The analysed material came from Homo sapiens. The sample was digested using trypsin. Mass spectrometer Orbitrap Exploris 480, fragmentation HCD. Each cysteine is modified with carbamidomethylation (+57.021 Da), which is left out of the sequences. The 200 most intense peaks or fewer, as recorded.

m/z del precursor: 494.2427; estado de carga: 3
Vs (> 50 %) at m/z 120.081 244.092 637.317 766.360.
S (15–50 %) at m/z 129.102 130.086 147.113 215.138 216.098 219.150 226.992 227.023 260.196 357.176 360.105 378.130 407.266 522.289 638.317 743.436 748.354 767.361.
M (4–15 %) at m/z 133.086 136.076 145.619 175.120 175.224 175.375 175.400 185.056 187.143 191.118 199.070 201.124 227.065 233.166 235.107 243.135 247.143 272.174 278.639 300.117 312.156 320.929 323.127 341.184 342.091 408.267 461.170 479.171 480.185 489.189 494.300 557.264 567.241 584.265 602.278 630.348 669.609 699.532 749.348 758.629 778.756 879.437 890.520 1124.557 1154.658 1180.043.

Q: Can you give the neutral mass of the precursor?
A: Neutral mass: 1479.706 Da; formula: (m/z − 1.00728) × 3.

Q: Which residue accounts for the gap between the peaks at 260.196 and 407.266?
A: A residue mass of 147.068, that of phenylalanine (F), matches the observed gap of 147.070.

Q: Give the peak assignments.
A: y1 at 147.113; y2 at 260.196; y3 at 407.266; y4 at 522.289; y5 at 637.317; y6 at 766.360; y7 at 879.437; y10 at 1124.557; b2 at 244.092; b3 at 357.176; b6 at 602.278; y1-H2O at 129.102; y1-NH3 at 130.086; y6-H2O at 748.354; b2-NH3 at 227.065; b6-H2O at 584.265; a2 at 216.098; int TL-CO at 187.143; int IS at 201.124; int TL at 215.138; int EI at 243.135; int EDD-H2O at 342.091; int EDD at 360.105; int DDF at 378.130; immonium F at 120.081; y3 iso1 at 408.267; y5 iso1 at 638.317; y6 iso1 at 767.361

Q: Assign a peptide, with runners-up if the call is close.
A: NEISGTLEDDFLK
Est. probability: 0.99
Not ruled out: none

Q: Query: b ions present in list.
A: b2, b3 and b6.

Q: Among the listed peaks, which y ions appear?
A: y1, y2, y3, y4, y5, y6, y7 and y10.

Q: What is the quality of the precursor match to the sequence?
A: -2.0 ppm, based on a calculated m/z of 494.2437.